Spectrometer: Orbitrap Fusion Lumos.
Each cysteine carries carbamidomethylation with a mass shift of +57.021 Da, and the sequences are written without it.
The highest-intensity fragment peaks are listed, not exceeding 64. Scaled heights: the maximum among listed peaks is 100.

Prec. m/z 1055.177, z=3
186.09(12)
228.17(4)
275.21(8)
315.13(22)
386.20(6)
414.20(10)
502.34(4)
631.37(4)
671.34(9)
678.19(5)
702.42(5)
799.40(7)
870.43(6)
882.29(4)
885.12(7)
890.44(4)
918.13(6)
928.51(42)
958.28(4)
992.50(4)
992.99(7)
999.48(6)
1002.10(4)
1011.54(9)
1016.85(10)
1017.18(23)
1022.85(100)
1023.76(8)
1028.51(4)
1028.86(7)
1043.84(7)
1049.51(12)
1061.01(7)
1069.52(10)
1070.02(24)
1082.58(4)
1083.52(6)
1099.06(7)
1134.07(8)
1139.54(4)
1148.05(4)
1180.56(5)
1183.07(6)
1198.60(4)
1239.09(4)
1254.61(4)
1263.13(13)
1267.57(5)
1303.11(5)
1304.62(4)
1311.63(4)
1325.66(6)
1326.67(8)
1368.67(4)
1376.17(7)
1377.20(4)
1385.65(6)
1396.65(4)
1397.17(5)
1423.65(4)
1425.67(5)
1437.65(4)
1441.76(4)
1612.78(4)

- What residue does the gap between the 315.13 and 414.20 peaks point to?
  The two peaks differ by 99.07; this matches valine (V), residue mass 99.07.

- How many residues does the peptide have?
  The peptide is 28 residues long.

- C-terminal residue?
  Residue: lysine (K).

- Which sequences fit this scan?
  1) GQEVKEQAEASIDNLKNEAT[Phospho]PEAEQVKK (99%)

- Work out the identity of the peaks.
  b2 at 186.09 | VK internal at 228.17 | y2 at 275.21 | b3 at 315.13 | a4 at 386.20 | b4 at 414.20 | y4 at 502.34 | y5 at 631.37 | b6 at 671.34 | y6 at 702.42 | b7 at 799.40 | b8 at 870.43 | y8 at 928.51 | b18²⁺ at 992.50 | b18²⁺ iso1 at 992.99 | b9 at 999.48 | y9-H3PO4 at 1011.54 | parent-NH3³⁺ at 1049.51 | b20-H3PO4²⁺ at 1069.52 | b20-H3PO4²⁺ iso1 at 1070.02 | y10-H3PO4 at 1082.58 | y21-H3PO4²⁺ at 1134.07 | b11-H2O at 1139.54 | y10 at 1180.56 | y21²⁺ at 1183.07 | y23-NH3²⁺ at 1303.11 | y23²⁺ at 1311.63 | y12-H3PO4 at 1325.66 | y24-H3PO4²⁺ at 1326.67 | b13 at 1385.65 | y12 at 1423.65 | b15 at 1612.78

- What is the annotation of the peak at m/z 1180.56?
  m/z 1180.56 is labelled y10, which refers to the last 10 residues (ATPEAEQVKK), charge 1+.

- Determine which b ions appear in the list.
  b2, b3, b4, b6, b7, b8, b9, b13, b15 and b18.